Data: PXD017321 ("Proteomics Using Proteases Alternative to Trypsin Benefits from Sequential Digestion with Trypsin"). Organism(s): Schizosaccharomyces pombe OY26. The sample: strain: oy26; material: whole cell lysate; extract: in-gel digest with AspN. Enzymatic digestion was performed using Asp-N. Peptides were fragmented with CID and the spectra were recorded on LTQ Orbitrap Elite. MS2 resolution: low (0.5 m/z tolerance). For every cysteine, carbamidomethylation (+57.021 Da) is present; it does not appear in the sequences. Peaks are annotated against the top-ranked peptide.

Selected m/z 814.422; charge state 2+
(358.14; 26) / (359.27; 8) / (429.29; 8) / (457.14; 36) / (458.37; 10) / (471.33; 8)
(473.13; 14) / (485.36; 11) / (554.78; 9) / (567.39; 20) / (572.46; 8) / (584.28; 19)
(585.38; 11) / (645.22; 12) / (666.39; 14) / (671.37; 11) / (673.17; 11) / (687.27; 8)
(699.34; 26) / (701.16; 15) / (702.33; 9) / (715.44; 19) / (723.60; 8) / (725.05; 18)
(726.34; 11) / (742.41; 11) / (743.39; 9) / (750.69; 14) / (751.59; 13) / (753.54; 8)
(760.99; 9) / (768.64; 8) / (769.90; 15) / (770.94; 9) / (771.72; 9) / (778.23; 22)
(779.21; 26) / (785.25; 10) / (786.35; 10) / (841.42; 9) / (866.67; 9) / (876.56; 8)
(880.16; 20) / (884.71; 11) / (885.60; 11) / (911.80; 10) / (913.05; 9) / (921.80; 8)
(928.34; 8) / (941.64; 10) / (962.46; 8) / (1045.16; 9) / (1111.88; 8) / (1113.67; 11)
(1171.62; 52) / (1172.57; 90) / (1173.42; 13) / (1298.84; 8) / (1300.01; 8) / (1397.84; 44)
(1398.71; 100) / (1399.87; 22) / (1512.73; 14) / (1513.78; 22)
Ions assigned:
| m/z | ion |
|---|---|
| 1171.62 | y10+ |
| 358.14 | b3+ +DEI |
| 457.14 | b4+ +V |
| 928.34 | b8+ |
| 1397.84 | b12+ |
| 429.29 | a4+ |
| 1512.73 | b13+ or y13+ |
| 359.27 | b3+ 13C |
Best candidate: DEIVPLFNIAWVDP (fairly high)
Mods: none; Elemental formula: C78H114N16O22; Monoisotopic mass: 1626.8294 Da; Bond coverage: 4 of 13; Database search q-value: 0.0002; Taxon: Schizosaccharomyces pombe; Order not fixed by the main ion series: D1-I3, P5-N8, I9-V12, D13-P14